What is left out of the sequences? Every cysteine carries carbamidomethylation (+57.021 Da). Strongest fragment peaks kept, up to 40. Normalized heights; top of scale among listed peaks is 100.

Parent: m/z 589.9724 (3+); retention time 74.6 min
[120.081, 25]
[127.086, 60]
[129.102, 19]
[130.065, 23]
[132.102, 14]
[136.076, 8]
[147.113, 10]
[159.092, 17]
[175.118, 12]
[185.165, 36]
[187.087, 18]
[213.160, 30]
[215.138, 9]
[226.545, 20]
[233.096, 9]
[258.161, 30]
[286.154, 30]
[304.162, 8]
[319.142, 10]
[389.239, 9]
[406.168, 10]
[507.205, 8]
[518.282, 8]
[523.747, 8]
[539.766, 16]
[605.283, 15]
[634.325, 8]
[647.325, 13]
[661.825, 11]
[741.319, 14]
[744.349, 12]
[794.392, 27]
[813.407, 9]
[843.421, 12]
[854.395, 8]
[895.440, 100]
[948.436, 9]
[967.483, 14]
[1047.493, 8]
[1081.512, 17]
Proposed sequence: AGIGMVHQHFMLVNTL, probability 90%
Mods: none
Formula: C79H126N22O20S2
Calculated mass: 1766.8960 Da
Share of listed intensity explained: 16%
Taxon: Fervidobacterium pennivorans
Precursor neutral mass: 1766.895 Da
Fragment annotation: 120.081 Imm-F, 132.102 y1, 215.138 y2-H2O, 539.766 b10 2+, 605.283 b11 2+, 661.825 b12 2+, 794.392 b8

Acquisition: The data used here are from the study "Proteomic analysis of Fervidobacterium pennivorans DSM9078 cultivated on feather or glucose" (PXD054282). Origin (species): Fervidobacterium pennivorans DSM 9078. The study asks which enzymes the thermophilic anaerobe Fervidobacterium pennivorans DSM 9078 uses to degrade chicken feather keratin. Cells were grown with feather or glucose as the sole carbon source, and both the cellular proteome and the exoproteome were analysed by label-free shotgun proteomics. Conditions of this sample: strain: DSM 9078; genome: CP003260. Protein digestion was performed with trypsin. Note that the instrument was Orbitrap Exploris 480.